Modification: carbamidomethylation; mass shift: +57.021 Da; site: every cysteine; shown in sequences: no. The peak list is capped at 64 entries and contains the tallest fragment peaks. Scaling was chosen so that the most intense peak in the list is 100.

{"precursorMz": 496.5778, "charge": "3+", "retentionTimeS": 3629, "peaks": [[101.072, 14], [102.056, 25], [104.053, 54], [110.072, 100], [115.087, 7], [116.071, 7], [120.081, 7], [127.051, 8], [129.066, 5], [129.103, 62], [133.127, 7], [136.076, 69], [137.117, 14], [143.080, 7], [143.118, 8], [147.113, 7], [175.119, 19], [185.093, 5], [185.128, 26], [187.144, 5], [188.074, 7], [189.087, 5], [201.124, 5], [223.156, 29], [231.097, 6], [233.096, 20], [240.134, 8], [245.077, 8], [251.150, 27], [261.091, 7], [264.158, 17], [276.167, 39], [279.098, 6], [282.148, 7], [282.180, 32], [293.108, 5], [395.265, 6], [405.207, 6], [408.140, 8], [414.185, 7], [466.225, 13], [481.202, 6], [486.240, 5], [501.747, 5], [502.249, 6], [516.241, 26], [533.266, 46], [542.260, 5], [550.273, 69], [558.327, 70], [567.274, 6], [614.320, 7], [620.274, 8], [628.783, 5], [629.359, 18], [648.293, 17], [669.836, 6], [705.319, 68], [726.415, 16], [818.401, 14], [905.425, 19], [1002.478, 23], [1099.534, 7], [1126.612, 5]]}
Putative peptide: MEKPPSLGDQETR - secure
Formula: C61H102N18O23S
Explained intensity: 43%
Assignments:
- 101.072: Imm-Q
- 102.056: Imm-E
- 104.053: Imm-M
- 175.119: y1
- 233.096: a2
- 261.091: b2
- 276.167: y2
- 405.207: y3
- 486.240: b4
- 501.747: y9++
- 502.249: y9++ 13C
- 516.241: y4-NH3
- 533.266: y4
- 542.260: b10++
- 550.273: y10++
- 567.274: int(PPSLGD)
- 614.320: y11++
- 648.293: y5
- 669.836: y12-H2O++
- 705.319: y6
- 818.401: y7
- 905.425: y8
- 1002.478: y9
- 1099.534: y10

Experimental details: Organism(s): Homo sapiens. Conditions of this sample: material: cultured cells; method: SILAC triplex (light, medium, heavy), Q Exactive HCD DDA; mixed cell types: embryonic stem cells, embryonic stem cell-derived MSC, bone marrow-derived MSC; extract: nuclear protein fraction; fraction: 2. Acquired with HCD fragmentation.